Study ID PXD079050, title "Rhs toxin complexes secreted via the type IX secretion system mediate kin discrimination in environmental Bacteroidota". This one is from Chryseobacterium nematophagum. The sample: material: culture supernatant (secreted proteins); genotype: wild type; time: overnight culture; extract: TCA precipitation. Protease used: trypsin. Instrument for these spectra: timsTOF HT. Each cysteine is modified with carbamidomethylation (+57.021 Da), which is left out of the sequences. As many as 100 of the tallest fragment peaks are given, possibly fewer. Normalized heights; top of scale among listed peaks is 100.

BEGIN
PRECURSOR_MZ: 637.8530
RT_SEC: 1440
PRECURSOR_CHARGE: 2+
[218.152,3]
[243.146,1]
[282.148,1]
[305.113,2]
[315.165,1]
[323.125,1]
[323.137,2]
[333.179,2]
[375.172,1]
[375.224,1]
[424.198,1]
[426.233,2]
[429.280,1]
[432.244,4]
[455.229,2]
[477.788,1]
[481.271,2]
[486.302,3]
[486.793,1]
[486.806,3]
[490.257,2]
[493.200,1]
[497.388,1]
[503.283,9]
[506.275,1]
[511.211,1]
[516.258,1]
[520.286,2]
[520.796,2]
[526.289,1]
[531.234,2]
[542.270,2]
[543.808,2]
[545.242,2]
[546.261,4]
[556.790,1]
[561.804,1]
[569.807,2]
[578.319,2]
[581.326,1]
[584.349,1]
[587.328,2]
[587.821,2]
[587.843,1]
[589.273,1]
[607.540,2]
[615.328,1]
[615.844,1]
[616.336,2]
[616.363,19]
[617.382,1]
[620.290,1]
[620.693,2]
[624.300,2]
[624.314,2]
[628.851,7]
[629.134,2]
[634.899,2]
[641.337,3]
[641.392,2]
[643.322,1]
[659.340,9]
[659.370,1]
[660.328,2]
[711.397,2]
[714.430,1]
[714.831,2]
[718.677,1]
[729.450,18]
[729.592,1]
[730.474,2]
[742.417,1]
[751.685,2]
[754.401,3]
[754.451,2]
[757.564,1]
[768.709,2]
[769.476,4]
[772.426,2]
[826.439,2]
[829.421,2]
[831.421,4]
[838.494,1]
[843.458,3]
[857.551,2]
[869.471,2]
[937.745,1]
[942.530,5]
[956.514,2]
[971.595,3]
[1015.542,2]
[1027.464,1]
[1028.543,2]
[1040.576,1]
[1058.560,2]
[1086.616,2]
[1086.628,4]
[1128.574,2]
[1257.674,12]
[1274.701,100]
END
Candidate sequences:
  TSDNKIIAVDAK [0.99]
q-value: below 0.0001
Measured neutral mass: 1273.691 Da
Fragment ions:
ion	m/z
y2	218.152
y3	333.179
y4	432.244
y5	503.283
y6	616.363
y7	729.450
y8	857.551
y8++	429.280
y9	971.595
y9++	486.302
y10	1086.616
y10++	543.808
y11++	587.328
b5	546.261
b6	659.340
b7	772.426
b8	843.458
b9	942.530
b11	1128.574
y3-H2O	315.165
y9-NH3++	477.788
y11-H2O++	578.319
b6-H2O	641.337
b7-H2O	754.401
b8-NH3	826.439
b10-H2O++	520.286
prec-H2O++	628.851
prec	1274.701
y9++ isotope	486.806